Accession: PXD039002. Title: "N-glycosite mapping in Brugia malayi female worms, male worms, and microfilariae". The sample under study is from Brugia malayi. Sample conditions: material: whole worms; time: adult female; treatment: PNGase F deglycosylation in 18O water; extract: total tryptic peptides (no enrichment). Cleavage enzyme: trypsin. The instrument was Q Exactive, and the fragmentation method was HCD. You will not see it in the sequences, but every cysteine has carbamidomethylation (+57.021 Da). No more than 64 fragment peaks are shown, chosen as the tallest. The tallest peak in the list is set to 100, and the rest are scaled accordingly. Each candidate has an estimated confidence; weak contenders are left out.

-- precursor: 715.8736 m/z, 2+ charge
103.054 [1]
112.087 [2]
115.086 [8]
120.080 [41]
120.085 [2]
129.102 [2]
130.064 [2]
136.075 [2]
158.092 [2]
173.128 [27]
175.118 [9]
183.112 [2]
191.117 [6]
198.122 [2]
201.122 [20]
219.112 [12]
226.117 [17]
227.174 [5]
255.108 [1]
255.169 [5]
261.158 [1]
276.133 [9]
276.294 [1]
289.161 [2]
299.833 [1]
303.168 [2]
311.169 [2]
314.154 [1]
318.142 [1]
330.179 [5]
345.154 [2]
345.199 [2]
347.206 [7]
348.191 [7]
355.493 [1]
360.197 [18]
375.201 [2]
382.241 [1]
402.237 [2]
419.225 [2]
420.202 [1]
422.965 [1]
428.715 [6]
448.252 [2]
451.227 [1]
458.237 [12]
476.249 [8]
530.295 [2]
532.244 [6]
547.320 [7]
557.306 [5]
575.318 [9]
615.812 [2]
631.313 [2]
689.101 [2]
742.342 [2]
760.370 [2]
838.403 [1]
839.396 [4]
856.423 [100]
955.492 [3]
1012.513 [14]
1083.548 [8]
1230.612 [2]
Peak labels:
  175.118 y1
  289.161 y2
  360.197 y3
  532.244 y5
  631.313 y6
  856.423 y8
  428.715 y8^2
  955.492 y9
  1012.513 y10
  1083.548 y11
  1230.612 y12
  615.812 y12^2
  201.122 b2
  348.191 b3
  419.225 b4
  476.249 b5
  575.318 b6
  158.092 y1-17
  742.342 y7-17
  839.396 y8-17
  420.202 y8-17^2
  183.112 b2-18
  330.179 b3-18
  458.237 b5-18
  557.306 b6-18
  173.128 a2
  448.252 a5
  547.320 a6
  191.117 int. FA-28
  198.122 int. PQ-28
  219.112 int. FA
  226.117 int. PQ
  261.158 int. LF
  276.133 int. FAG
  375.201 int. FAGV
  112.087 imm(R-17)
  120.080 imm(F)
Best match: SLFAGVPQVGDANR
Est. probability: 99%
Competing matches: none close
Mods: none
Molecular formula: C62H99N19O20
Monoisotopic mass: 1429.7314 Da
Error: +0.9 ppm
Share of listed intensity explained: 86%
Bond coverage: 10 of 13
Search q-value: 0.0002